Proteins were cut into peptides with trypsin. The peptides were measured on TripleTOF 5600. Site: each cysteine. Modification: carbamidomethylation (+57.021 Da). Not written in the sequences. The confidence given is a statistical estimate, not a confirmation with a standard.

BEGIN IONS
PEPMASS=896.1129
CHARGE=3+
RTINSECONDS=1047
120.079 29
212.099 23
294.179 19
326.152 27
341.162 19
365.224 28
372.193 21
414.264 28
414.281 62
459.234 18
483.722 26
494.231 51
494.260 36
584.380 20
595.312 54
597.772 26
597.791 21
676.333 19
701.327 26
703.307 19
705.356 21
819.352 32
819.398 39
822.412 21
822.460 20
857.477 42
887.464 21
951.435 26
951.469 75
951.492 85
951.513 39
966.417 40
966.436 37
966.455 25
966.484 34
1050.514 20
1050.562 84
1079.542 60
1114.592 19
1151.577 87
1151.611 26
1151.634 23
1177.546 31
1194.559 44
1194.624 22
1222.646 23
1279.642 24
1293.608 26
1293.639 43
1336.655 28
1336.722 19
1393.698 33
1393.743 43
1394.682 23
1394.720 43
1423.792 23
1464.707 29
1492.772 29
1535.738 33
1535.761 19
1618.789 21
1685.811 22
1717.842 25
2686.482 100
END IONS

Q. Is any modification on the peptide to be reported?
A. No modification to report.

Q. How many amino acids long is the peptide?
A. 26 residues in total.

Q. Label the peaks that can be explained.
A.
m/z 294.179: y2 +FK
m/z 365.224: y3 +A
m/z 494.260: y4 +E
m/z 595.312: y5 +T
m/z 951.469: y8 +EQV
m/z 1050.562: y9 +V
m/z 1151.611: y10 +T
m/z 1222.646: y11 +A
m/z 1279.642: y12 +G
m/z 1336.655: y13 +G
m/z 1393.698: y14 +G
m/z 1492.772: y15 +V
m/z 494.231: b5
m/z 966.436: b9
m/z 483.722: b9++
m/z 1079.542: b10 +L
m/z 1194.559: b11 +D
m/z 597.772: b11++
m/z 1293.608: b12 +V
m/z 1464.707: b15 +GGG
m/z 1535.738: b16 +A
m/z 1177.546: b11-NH3
m/z 1618.789: b17-H2O
m/z 1717.842: b18-H2O
m/z 701.327: internal PNNFLD
m/z 120.079: F immonium

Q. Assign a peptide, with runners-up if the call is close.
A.
* LHGGEPNNFLDVGGGATVEQVTEAFK, probability 99%